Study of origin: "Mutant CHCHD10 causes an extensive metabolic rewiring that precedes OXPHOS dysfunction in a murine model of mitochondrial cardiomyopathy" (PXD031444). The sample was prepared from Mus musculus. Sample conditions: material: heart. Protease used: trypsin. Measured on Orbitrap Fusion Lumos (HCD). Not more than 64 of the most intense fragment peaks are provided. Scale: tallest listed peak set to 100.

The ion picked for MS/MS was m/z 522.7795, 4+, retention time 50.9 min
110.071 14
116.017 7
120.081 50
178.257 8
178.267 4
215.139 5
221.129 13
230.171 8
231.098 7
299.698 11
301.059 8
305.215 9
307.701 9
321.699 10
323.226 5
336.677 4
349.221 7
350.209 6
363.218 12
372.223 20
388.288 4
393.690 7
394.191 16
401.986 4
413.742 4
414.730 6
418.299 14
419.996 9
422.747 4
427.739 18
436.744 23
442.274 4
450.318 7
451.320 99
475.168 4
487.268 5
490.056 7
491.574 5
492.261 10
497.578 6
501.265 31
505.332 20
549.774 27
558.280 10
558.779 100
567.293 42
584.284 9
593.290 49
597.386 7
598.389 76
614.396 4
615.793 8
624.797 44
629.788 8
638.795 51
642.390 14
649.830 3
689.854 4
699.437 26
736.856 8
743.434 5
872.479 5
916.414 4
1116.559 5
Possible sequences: {"(tmtpro)-ISHTEEDC(cam)LTFK(tmtpro)": "99%"}
Modifications: a TMTpro tag on the N-terminus, carbamidomethylation on C8 and a TMTpro tag on K12 | Elemental formula: C79[13C]14H148N18[15N]4O29S | Calculated mass: 2087.0854 Da | Error: +1.7 ppm | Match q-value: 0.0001 | Protein match: Complement C3 (C3, P01027) | Location: 1451-1462 | Organism: Mus musculus
Matched peaks:
imm(H)	110.07
imm(F)	120.08
internal LT	215.14
internal TE	231.10
y2++	299.70
cleaved tag	305.22
b3++	321.70
b4-H2O++	363.22
b4++	372.22
b1	418.30
b5-H2O++	427.74
b5++	436.74
y1	451.32
internal TEED	475.17
b6-H2O++	492.26
b6++	501.27
b2	505.33
b7-H2O++	549.77
b7++	558.78
y2	598.39
a3	614.40
b8-H2O++	629.79
b8++	638.80
b3	642.39
y3	699.44
b10-H2O++	736.86
b4	743.43
b5	872.48
b7	1116.56